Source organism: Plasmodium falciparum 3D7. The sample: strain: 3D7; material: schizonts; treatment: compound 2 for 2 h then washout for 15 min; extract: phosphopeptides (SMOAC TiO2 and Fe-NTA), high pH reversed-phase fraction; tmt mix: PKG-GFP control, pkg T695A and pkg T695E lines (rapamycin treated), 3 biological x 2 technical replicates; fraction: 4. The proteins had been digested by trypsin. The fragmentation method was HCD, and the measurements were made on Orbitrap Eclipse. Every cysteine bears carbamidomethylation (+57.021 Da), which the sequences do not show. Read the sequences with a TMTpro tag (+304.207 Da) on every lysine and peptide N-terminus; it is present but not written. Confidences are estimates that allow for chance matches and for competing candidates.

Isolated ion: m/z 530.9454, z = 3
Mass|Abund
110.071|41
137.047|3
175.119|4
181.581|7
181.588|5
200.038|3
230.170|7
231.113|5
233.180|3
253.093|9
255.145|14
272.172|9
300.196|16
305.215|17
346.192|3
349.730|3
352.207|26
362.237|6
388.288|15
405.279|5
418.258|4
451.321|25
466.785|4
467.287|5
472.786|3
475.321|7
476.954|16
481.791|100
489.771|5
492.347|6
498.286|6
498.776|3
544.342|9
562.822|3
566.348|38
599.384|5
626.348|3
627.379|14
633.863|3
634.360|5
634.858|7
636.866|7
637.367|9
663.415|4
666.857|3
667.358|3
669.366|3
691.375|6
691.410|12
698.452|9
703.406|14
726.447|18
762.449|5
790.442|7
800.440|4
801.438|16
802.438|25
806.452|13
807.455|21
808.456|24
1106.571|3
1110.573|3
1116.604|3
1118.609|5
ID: GLS[Phospho]M[Oxidation]VHDK [firm, 99%]
Modified residues: phosphorylation on S3 and oxidation on M4
Molecular formula: C53[13C]14H114N13[15N]4O22PS
Calculated mass: 1589.8134 Da
Precursor error: +0.6 ppm
Matched intensity: 29%
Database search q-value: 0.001
Precursor neutral mass: 1589.814 Da
Ions assigned: imm(H) 110.07, cleaved tag 305.22, y3++ 352.21, b1 362.24, y1 451.32, b2 475.32, prec-H3PO4+++ 498.29, b3-H3PO4 544.34, y2 566.35, b4-H3PO4 691.38, y3 703.41, b5-H3PO4 790.44